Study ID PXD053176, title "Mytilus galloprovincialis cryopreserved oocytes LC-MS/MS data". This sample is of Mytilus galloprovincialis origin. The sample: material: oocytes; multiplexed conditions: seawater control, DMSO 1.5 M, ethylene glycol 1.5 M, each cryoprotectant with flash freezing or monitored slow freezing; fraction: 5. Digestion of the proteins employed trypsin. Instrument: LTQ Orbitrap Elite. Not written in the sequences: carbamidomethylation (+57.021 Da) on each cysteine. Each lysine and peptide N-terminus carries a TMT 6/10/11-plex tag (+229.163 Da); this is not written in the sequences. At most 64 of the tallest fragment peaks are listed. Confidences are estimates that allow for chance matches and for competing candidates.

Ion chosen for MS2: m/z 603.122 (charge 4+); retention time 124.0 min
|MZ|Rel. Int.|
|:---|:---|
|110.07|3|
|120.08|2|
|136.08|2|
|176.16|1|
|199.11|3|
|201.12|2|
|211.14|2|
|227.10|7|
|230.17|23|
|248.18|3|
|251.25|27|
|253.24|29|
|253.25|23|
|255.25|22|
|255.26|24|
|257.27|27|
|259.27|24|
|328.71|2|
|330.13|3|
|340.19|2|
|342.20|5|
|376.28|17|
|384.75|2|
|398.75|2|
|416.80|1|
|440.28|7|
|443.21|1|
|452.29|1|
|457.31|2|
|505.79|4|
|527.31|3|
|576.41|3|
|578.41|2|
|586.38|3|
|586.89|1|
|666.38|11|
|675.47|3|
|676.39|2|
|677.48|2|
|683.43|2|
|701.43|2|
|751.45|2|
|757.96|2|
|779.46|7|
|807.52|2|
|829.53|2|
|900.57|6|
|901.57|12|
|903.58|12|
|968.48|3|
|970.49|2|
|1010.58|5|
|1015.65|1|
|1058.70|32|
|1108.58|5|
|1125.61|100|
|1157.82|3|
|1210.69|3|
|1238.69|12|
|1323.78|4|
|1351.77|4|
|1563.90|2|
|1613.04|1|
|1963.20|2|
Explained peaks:
| m/z | ion |
|---|---|
| 376.28 | y(1) |
| 416.80 | y(3)++ |
| 1058.70 | y(5) |
| 757.96 | y(9)++ |
| 457.31 | b(2) |
| 342.20 | b(4)++ |
| 398.75 | b(5)++ |
| 1010.58 | b(7) |
| 505.79 | b(7)++ |
| 1125.61 | b(8) |
| 1238.69 | b(9) |
| 1351.77 | b(10) |
| 676.39 | b(10)++ |
| 440.28 | b(2)-NH3 |
| 666.38 | b(4)-NH3 |
| 779.46 | b(5)-NH3 |
| 1108.58 | b(8)-NH3 |
| 1210.69 | a(9) |
| 1323.78 | a(10) |
| 199.11 | int(PE-CO) |
| 211.14 | int(LP) |
| 227.10 | int(PE) |
| 330.13 | int(VDD) |
| 340.19 | int(PEI) |
| 443.21 | int(IVDD) |
| 683.43 | int(PEVK) |
| 230.17 | tag ion |
Leading candidate: ARPEIVDDILPEVKK - 99%
Modified residues: only the fixed ones
Theoretical neutral mass: 2408.4611 Da
Bonds covered: 10 of 14
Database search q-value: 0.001
Neutral mass: 2408.459 Da
Order not shown by the fragments: A1-R2, P3-E4, P11-E12, V13-K14